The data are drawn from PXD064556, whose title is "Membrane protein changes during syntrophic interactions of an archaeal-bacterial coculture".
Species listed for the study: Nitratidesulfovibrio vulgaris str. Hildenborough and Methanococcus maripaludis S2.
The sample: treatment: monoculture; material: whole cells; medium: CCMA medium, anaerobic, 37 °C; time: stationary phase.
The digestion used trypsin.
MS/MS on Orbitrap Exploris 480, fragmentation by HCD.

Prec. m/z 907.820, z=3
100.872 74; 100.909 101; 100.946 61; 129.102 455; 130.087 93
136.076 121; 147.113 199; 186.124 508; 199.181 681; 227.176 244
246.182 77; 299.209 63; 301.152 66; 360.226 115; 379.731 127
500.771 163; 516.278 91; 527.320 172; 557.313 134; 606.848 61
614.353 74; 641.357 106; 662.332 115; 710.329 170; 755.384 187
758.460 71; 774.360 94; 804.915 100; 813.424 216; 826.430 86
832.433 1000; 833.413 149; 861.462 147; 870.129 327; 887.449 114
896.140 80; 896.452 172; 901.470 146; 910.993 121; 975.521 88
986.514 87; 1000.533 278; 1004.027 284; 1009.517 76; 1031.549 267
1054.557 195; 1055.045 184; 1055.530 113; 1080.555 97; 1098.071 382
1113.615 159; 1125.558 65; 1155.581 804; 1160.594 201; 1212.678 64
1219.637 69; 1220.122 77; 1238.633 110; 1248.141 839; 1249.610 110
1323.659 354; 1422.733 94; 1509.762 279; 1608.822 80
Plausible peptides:
  IIGKDSTGEVLVSVYEGTDRIENVK | near certain, 99%
Modifications: none | Calculated monoisotopic mass: 2720.4232 Da | Explained intensity: 85% | Cleavages seen: 20 of 24 | Source protein: S-layer protein outer domain-containing protein (MMP1493, Q6LX59) | Residues: 163-187 | Species: Methanococcus maripaludis
Peak annotations:
147.113: y1
246.182: y2
360.226: y3
758.460: y6
379.731: y6^2+
1031.549: y9
516.278: y9^2+
1160.594: y10
1323.659: y11
662.332: y11^2+
1422.733: y12
1509.762: y13
755.384: y13^2+
1608.822: y14
804.915: y14^2+
861.462: y15^2+
910.993: y16^2+
975.521: y17^2+
1004.027: y18^2+
1054.557: y19^2+
1098.071: y20^2+
1155.581: y21^2+
1219.637: y22^2+
813.424: y22^3+
1248.141: y23^2+
832.433: y23^3+
870.129: y24^3+
227.176: b2
527.320: b5
614.353: b6
901.470: b9
1000.533: b10
500.771: b10^2+
1113.615: b11
557.313: b11^2+
1212.678: b12
606.848: b12^2+
1238.633: b23^2+
129.102: y1-H2O
130.087: y1-NH3
641.357: b13-H2O^2+
199.181: a2
186.124: int GK
299.209: int IGK
301.152: int GKD
136.076: imm Y